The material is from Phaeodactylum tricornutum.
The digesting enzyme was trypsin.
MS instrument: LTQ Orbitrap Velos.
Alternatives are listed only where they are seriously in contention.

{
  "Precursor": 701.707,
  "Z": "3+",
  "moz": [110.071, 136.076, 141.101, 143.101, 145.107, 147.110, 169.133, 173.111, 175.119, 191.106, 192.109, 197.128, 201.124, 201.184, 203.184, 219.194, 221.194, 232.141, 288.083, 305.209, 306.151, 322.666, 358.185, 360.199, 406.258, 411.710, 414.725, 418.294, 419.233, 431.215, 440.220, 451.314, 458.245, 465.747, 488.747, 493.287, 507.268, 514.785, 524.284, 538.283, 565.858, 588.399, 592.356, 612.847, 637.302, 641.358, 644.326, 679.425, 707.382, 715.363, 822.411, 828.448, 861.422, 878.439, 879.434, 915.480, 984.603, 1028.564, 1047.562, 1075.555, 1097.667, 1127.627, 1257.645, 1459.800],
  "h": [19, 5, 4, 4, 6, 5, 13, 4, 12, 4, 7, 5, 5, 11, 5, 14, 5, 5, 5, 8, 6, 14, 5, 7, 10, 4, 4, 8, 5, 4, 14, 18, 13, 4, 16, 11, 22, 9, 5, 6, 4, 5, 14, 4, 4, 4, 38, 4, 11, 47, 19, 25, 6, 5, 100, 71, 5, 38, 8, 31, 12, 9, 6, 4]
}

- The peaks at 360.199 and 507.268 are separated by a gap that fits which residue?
  Spacing 147.069 -> phenylalanine (F), residue mass 147.068.

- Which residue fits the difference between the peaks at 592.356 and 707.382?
  Measured gap 115.026 versus residue mass 115.027: a match to aspartate (D).

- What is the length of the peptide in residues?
  A total of 17 residues.

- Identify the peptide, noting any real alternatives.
  (+304.21)-TSVDDGPVLSLAHFQGR 99%

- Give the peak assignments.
  175.119 y_1 | 232.141 y_2 | 360.199 y_3 | 507.268 y_4 | 644.326 y_5 | 322.666 y_5++ | 715.363 y_6 | 358.185 y_6++ | 828.448 y_7 | 414.725 y_7++ | 915.480 y_8 | 458.245 y_8++ | 1028.564 y_9 | 514.785 y_9++ | 1127.627 y_10 | 612.847 y_11++ | 641.358 y_12++ | 406.258 b_1 | 493.287 b_2 | 592.356 b_3 | 707.382 b_4 | 822.411 b_5 | 879.434 b_6 | 1075.555 b_8 | 1459.800 b_12 | 861.422 b_6-H2O | 1047.562 a_8 | 169.133 int PV-CO | 197.128 int PV | 201.124 int LS | 288.083 int DDG | 110.071 imm H

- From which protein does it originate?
  DNA damage-binding protein 1 (PHATRDRAFT_17408, B7FP73), residues 1031 to 1047.

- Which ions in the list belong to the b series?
  b1, b2, b3, b4, b5, b6, b8 and b12.

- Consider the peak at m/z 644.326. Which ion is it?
  That peak, m/z 644.326, is y_5: the last 5 residues (HFQGR), charge 1+.